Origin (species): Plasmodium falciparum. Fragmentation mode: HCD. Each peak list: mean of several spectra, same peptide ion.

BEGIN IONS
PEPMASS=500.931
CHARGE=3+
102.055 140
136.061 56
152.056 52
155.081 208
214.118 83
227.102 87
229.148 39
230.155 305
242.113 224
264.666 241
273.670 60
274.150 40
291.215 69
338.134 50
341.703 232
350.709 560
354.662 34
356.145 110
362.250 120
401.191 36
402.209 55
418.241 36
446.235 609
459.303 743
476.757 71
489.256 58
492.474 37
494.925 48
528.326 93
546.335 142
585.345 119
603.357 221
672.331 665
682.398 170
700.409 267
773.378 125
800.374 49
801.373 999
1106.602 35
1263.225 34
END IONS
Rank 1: [+144.1021]-ETAPEEPGSPAK[+144.1021], near certain, 99%
PTMs: an iTRAQ 4-plex tag on the N-terminus and an iTRAQ 4-plex tag on K12; Chemical formula: C59[13C]6H105N15[15N]2O23; Explained intensity: 91%; Backbone bonds with an ion: 9 of 11
Annotation: 102.055 Imm-E; 155.081 int PG; 227.102 int PE; 230.155 y3 2+; 242.113 int PGS; 264.666 y4-H2O 2+; 273.670 y4 2+; 274.150 b1; 291.215 y1; 338.134 int PEE-H2O; 341.703 y6-H2O 2+; 350.709 y6 2+; 356.145 int PEE; 362.250 y2; 418.241 a3; 446.235 b3; 459.303 y3; 494.925 parent-H2O 3+; 528.326 y4-H2O; 546.335 y4; 585.345 y5-H2O; 603.357 y5; 672.331 b5; 682.398 y6-H2O; 700.409 y6; 773.378 a6; 801.373 b6